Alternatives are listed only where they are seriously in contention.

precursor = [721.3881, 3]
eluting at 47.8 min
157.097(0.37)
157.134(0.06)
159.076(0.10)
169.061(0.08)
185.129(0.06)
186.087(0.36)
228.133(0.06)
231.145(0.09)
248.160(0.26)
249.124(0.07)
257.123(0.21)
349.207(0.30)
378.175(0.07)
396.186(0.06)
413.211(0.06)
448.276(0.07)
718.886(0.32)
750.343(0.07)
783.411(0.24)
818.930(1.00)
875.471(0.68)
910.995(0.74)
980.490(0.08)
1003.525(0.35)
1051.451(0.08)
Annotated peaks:
- 157.097: b2
- 157.134: internal AI-CO
- 185.129: internal AI
- 186.087: internal GQ
- 248.160: y2
- 257.123: internal GQA
- 349.207: y3
- 396.186: b5-NH3
- 413.211: b5
- 448.276: y4
- 718.886: y13++
- 783.411: y14++
- 818.930: y15++
- 875.471: y16++
- 910.995: y17++
- 1003.525: y19++
First choice: GVGQAIAESGLARDELFVTTK
Confidence: 90%
Elemental formula: C94H156N26O32
Error: +2.1 ppm
Bond coverage: 9 of 20
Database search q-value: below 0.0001
Source protein: Oxidoreductase (RAM_34775, A0A9R0P331)
Residues: 56-76
Organism: Amycolatopsis mediterranei
Measured neutral mass: 2161.142 Da
Stretches of unproven order: G1-V2, G3-Q4, S9-F17, T20-K21

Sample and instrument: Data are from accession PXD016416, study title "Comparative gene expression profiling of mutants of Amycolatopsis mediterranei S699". Sample origin: Amycolatopsis mediterranei S699. The sample: material: cells. Proteins were subjected to digestion with trypsin. The peptides were measured on Q Exactive.